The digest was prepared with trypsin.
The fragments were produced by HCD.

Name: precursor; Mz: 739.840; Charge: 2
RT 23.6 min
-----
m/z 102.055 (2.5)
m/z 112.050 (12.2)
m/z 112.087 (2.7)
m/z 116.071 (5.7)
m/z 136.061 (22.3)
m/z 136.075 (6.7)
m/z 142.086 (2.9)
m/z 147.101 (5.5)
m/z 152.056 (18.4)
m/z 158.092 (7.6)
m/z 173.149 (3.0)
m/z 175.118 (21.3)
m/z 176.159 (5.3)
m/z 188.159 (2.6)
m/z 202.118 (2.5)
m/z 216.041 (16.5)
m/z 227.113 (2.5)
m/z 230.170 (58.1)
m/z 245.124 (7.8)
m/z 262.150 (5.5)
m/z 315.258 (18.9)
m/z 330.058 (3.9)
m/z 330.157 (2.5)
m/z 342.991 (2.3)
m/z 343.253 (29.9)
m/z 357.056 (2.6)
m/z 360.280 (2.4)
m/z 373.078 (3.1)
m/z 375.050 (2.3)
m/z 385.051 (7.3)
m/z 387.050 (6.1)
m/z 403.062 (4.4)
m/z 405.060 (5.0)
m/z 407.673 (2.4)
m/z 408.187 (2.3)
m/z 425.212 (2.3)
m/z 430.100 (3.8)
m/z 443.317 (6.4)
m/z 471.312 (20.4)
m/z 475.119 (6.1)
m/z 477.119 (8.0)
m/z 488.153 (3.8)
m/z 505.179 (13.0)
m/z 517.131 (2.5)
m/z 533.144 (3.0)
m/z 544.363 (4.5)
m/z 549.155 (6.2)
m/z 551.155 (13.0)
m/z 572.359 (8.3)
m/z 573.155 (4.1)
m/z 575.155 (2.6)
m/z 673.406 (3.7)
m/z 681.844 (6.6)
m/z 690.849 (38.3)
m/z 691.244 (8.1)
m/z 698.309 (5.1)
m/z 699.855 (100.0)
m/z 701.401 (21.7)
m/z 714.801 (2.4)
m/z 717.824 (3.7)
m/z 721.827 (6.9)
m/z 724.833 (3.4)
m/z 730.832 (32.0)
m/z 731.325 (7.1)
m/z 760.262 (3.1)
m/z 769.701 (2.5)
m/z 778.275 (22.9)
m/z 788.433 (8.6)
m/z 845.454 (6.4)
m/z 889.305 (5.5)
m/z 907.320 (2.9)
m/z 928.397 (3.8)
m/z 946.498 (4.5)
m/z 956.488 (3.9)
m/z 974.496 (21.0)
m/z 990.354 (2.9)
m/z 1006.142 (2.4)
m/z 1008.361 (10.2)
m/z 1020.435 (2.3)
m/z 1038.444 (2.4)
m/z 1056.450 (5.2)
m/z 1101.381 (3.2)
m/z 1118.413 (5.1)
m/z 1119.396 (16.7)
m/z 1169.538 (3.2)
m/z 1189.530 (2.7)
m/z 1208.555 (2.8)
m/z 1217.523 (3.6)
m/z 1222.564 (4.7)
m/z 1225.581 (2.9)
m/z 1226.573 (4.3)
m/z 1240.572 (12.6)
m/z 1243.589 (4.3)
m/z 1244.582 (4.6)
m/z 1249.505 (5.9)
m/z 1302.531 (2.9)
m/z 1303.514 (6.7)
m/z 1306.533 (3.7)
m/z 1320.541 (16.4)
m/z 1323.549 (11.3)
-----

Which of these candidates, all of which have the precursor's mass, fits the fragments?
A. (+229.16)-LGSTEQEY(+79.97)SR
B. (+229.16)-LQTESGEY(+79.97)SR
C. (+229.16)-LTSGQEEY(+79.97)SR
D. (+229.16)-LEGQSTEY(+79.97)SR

B, which is (+229.16)-LQTESGEY(+79.97)SR. The counts of b and y ions that match are 7 for A, 15 for B, 7 for C and 7 for D.

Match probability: 0.99
Peak assignments: 102.06 E immonium, 112.09 R-NH3 immonium, 136.08 Y immonium, 158.09 y1-NH3, 175.12 y1, 216.04 Y(ph) immonium, 230.17 tag ion, 245.12 y2-NH3, 262.15 y2, 315.26 a1, 343.25 b1, 373.08 int EY(+79.97), 430.10 int GEY(+79.97), 443.32 a2, 471.31 b2, 488.15 y3-NH3, 505.18 y3, 517.13 int SGEY(+79.97), 544.36 a3, 572.36 b3, 673.41 a4, 690.85 parent-H3PO4++, 691.24 y5, 701.40 b4, 730.83 parent-H2O++, 731.33 parent-NH3++, 760.26 y6-H2O, 778.28 y6, 788.43 b5, 845.45 b6, 889.31 y7-H2O, 907.32 y7, 946.50 a7, 956.49 b7-H2O, 974.50 b7, 990.35 y8-H2O, 1008.36 y8, 1118.41 y9-H2O, 1119.40 y9-NH3, 1189.53 a8, 1217.52 b8